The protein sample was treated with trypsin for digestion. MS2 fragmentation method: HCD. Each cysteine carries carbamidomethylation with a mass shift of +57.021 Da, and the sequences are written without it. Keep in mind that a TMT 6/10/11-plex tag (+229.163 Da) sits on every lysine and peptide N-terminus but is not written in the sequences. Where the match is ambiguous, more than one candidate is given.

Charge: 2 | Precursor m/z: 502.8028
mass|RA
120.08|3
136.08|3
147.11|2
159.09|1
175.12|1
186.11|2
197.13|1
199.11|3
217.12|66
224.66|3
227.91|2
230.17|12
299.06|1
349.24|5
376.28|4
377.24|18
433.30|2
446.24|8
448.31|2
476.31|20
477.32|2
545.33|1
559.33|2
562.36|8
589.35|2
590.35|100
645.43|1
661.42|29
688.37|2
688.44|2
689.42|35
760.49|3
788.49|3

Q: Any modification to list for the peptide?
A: No, none.

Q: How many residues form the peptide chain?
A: Peptide length = 7 residues.

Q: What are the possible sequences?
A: FVNVVPT
Reliability: 95%
Next best: none in contention

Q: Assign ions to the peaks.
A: 217.12 y2; 377.24 b1; 476.31 b2; 590.35 b3; 689.42 b4; 788.49 b5; 199.11 y2-H2O; 349.24 a1; 448.31 a2; 562.36 a3; 661.42 a4; 760.49 a5; 197.13 internal VP; 120.08 imm F; 230.17 tag ion

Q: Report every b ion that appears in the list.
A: b1, b2, b3, b4 and b5.

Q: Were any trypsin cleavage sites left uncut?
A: None were missed.

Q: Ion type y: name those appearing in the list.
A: y2.